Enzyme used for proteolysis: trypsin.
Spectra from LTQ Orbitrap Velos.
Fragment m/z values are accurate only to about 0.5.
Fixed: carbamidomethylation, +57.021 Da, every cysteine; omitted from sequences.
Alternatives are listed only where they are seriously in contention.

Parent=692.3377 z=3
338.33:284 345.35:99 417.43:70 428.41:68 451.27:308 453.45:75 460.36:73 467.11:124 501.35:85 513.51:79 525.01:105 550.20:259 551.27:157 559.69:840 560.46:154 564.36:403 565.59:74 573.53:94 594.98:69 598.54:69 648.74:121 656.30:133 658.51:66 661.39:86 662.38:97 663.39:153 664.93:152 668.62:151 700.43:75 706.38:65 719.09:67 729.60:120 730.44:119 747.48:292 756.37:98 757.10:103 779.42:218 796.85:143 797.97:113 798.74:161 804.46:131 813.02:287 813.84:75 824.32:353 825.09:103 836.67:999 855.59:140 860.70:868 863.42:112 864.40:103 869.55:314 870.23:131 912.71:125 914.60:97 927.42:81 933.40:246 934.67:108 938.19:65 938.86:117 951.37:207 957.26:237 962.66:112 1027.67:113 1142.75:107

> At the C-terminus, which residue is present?
R, that is, arginine.

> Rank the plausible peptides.
ERQVYAWDDGYQIIYR 0.99

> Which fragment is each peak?
338.33 y2+; 451.27 y3+; 564.36 y4+; 855.59 y6+; 428.41 y6++; 912.71 y7+; 1027.67 y8+; 1142.75 y9+; 664.93 y10++; 700.43 y11++; 513.51 b4+; 933.40 b7+; 525.01 b8++; 756.37 b12++; 813.02 b13++; 869.55 b14++; 951.37 b15++; 658.51 b5-H2O+; 573.53 b9-H2O++; 860.70 b14-H2O++; 747.48 b6+ or b12-H2O++

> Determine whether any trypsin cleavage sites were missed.
Yes, 1: after R2.

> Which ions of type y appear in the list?
y2, y3, y4, y6, y7, y8, y9, y10 and y11.

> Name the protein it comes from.
Olfactomedin-like protein 3 (OLFML3, Q25C36), residues 368 to 383.